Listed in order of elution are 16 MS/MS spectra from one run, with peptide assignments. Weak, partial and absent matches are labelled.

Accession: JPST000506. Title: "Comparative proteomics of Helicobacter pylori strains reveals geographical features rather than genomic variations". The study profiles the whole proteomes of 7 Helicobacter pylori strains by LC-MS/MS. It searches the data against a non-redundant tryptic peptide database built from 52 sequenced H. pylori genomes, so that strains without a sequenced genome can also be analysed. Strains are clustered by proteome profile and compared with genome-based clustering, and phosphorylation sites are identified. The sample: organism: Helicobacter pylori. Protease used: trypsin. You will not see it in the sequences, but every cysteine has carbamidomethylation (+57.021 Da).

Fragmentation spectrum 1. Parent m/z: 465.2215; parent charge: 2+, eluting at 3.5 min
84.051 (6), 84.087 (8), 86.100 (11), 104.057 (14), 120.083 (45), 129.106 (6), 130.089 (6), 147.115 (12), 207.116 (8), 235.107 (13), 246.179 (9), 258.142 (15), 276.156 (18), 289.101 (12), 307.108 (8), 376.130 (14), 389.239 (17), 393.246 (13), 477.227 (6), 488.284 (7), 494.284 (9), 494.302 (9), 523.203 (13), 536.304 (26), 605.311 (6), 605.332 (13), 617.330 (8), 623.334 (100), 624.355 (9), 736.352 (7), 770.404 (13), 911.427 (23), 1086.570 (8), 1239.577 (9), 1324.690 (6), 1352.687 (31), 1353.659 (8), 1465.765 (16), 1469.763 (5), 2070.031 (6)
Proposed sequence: no peptide assigned

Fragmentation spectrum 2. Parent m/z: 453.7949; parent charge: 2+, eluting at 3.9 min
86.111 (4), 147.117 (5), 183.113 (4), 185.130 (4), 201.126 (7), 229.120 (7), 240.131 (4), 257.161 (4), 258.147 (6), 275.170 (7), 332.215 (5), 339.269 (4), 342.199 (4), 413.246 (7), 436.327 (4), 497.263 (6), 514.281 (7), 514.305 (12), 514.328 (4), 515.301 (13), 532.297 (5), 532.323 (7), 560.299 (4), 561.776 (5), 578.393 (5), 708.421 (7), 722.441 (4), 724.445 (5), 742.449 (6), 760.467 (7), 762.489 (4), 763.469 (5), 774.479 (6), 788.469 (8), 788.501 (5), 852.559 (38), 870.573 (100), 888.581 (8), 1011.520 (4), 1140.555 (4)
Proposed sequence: unidentified

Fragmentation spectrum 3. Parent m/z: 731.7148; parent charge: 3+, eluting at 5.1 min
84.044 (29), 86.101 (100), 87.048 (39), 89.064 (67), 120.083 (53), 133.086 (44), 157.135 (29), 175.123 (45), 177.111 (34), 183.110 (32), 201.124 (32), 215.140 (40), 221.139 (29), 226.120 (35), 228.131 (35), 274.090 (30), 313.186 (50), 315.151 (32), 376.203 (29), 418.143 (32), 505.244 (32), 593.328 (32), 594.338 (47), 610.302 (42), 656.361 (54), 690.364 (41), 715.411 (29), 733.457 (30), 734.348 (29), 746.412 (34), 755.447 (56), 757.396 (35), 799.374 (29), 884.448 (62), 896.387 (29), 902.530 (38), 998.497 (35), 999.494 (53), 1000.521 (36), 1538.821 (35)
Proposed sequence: not identified

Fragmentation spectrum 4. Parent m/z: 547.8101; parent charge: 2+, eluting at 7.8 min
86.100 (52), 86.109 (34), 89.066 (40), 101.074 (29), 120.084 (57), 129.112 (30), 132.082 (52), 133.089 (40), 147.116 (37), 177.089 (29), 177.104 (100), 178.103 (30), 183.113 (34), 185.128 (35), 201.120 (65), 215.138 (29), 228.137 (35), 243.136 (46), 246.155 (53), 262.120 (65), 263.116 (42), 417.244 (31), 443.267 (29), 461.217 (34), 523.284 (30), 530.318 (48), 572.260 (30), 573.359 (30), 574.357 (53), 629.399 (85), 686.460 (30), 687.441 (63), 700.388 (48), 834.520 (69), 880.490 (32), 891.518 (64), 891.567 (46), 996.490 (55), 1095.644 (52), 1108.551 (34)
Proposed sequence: unidentified

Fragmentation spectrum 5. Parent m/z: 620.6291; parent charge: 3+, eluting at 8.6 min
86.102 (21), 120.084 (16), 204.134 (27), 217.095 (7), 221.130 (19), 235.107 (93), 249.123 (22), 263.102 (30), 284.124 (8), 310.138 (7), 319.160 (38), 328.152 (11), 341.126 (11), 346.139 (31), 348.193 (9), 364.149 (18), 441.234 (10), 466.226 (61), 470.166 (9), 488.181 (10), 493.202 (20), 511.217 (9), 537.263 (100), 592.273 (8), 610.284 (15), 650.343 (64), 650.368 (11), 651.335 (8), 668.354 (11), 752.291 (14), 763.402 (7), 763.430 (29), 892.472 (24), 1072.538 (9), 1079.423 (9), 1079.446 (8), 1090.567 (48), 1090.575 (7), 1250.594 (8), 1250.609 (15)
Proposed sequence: unassigned

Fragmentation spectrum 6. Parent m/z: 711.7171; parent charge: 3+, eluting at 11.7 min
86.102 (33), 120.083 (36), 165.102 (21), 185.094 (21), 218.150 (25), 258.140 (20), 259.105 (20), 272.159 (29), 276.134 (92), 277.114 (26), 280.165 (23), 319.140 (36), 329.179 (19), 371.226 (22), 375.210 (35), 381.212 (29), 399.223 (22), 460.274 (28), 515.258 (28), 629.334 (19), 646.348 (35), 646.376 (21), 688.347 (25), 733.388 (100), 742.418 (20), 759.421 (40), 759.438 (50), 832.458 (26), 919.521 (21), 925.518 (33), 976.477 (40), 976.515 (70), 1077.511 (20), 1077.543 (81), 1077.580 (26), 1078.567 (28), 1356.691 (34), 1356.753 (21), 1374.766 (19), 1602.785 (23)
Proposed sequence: unidentified

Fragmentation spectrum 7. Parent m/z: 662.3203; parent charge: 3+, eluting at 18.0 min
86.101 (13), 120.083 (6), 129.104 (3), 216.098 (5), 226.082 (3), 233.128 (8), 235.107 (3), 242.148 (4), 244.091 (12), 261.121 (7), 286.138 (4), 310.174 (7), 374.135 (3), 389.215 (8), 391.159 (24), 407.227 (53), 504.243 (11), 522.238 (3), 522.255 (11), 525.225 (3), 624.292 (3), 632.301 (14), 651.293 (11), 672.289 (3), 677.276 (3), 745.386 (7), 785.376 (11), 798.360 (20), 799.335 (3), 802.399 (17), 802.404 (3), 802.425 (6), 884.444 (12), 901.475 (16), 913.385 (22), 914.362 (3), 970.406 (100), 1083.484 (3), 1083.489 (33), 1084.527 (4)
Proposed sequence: NEFLQLGVLGDFEDPYK selected as M+1 90%
Share of listed intensity explained: 86%
Assigned peaks:
86.101 13 unknown
120.083 6 imm. F
129.104 3 unknown
216.098 5 a2
226.082 3 b2-H2O
233.128 8 int PY-CO
235.107 3 unknown
242.148 4 int LQ
244.091 12 b2
261.121 7 int PY
286.138 4 int LGD
310.174 7 y2
374.135 3 b3-NH3
389.215 8 y3-H2O
391.159 24 b3
407.227 53 y3
504.243 11 b4
522.238 3 unknown
522.255 11 y4
525.225 3 unknown
624.292 3 unknown
632.301 14 b5
651.293 11 y5
672.289 3 unknown
677.276 3 unknown
745.386 7 b6
785.376 11 b7-NH3
798.360 20 y6
799.335 3 unknown
802.399 17 unknown
802.404 3 b7
802.425 6 unknown
884.444 12 b8-NH3
901.475 16 b8
913.385 22 y7
914.362 3 unknown
970.406 100 y8
1083.484 3 unknown
1083.489 33 y9
1084.527 4 unknown

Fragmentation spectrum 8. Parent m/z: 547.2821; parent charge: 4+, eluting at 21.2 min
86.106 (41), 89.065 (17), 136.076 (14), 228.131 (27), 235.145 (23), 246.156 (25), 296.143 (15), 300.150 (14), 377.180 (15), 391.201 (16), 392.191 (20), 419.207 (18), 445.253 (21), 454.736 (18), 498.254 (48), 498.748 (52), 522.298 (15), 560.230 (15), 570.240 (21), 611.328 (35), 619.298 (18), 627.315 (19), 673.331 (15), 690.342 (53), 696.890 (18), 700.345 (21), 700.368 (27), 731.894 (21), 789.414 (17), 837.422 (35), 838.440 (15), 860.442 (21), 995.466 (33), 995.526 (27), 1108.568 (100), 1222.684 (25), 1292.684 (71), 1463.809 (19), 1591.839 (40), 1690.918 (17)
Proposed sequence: unidentified

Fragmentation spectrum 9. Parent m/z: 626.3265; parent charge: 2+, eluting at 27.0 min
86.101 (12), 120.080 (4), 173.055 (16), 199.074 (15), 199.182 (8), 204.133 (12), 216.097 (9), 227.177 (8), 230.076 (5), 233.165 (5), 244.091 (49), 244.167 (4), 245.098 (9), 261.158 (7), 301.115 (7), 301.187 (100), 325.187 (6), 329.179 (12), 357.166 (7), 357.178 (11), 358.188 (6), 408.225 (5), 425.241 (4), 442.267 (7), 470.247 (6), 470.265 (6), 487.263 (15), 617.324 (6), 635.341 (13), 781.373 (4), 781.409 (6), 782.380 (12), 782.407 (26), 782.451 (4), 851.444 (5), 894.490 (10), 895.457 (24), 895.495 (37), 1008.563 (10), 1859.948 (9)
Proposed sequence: DGKGLAYAESIK 65%; alternatively none of these 35%
Assigned peaks:
86.101 12 unknown
120.080 4 unknown
173.055 16 b2
199.074 15 unknown
199.182 8 unknown
204.133 12 unknown
216.097 9 unknown
227.177 8 unknown
230.076 5 unknown
233.165 5 unknown
244.091 49 unknown
244.167 4 unknown
245.098 9 unknown
261.158 7 unknown
301.115 7 unknown
301.187 100 unknown
325.187 6 unknown
329.179 12 unknown
357.166 7 unknown
357.178 11 unknown
358.188 6 unknown
408.225 5 unknown
425.241 4 unknown
442.267 7 unknown
470.247 6 unknown
470.265 6 unknown
487.263 15 unknown
617.324 6 p-H2O++
635.341 13 unknown
781.373 4 unknown
781.409 6 y7
782.380 12 unknown
782.407 26 unknown
782.451 4 unknown
851.444 5 unknown
894.490 10 y8
895.457 24 unknown
895.495 37 unknown
1008.563 10 unknown
1859.948 9 unknown

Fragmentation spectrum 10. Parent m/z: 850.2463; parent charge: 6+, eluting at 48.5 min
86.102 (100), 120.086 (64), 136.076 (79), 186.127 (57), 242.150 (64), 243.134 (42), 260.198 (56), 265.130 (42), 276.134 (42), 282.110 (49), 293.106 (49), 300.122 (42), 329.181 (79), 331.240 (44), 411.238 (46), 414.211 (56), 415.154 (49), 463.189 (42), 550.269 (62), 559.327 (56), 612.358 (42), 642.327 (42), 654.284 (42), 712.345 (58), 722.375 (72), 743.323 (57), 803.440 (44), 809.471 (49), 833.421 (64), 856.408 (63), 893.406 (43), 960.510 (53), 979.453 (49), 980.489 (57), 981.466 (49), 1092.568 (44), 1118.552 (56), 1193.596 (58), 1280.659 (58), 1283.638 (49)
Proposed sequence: unassigned

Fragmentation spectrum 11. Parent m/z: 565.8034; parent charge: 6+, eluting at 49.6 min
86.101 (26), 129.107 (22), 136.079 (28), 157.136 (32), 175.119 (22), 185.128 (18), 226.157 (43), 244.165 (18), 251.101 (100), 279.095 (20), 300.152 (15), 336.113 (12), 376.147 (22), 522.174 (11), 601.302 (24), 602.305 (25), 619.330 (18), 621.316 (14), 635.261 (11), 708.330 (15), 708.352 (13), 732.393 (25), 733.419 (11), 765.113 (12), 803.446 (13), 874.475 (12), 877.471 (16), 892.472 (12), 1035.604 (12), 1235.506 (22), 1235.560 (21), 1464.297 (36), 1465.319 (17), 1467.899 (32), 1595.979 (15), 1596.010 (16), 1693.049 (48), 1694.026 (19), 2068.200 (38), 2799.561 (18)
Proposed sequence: not identified

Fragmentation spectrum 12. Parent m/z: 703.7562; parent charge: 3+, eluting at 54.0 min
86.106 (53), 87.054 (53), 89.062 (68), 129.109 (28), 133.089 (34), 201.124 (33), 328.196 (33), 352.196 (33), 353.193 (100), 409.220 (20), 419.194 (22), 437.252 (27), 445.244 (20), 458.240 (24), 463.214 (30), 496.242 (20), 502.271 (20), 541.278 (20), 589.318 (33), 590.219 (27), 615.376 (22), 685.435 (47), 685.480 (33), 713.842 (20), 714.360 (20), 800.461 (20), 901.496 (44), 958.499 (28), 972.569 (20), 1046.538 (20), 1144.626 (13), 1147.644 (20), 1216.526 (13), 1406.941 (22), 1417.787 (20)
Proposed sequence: no reliable match

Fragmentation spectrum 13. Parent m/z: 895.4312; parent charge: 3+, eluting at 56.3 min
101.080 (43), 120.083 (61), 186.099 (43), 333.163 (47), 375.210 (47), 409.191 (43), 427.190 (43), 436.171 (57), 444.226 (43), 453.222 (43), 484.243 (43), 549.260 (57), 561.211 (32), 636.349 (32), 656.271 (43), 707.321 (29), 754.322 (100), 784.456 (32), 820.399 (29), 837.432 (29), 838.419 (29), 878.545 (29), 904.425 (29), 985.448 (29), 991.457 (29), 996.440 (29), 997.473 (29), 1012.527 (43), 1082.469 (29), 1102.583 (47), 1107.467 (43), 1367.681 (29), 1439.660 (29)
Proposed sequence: no reliable match

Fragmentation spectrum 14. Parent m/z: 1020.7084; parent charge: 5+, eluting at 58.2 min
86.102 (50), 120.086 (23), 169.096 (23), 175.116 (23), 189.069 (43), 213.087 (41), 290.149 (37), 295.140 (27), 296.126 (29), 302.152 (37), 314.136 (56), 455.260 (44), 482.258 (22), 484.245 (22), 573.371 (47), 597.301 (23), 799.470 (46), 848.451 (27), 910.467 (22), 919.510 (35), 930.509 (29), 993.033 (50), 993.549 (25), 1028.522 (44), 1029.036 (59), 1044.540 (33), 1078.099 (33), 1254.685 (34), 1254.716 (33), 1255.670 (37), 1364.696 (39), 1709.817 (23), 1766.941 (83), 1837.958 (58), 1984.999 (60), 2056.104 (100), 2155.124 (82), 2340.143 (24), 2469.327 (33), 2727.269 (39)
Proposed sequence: no peptide assigned

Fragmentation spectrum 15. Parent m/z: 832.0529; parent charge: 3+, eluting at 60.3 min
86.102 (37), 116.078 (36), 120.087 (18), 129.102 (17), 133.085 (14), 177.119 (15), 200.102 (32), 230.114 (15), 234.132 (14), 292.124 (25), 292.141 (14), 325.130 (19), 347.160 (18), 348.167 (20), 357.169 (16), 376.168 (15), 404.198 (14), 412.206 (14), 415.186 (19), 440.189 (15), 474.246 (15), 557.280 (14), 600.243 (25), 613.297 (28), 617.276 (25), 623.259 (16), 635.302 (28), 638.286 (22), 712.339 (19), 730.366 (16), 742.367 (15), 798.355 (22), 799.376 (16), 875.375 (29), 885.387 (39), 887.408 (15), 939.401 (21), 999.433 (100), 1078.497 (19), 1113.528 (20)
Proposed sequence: unassigned

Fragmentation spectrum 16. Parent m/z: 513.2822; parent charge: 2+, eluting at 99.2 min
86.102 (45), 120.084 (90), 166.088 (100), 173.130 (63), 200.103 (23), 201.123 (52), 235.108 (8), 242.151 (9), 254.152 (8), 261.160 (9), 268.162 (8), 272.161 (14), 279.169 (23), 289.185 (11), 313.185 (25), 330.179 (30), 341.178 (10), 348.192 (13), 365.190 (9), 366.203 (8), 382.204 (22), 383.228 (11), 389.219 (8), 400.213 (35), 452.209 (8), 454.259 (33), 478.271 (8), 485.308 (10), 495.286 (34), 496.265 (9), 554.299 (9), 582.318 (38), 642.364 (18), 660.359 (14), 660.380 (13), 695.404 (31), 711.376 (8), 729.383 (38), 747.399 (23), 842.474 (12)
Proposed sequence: not identified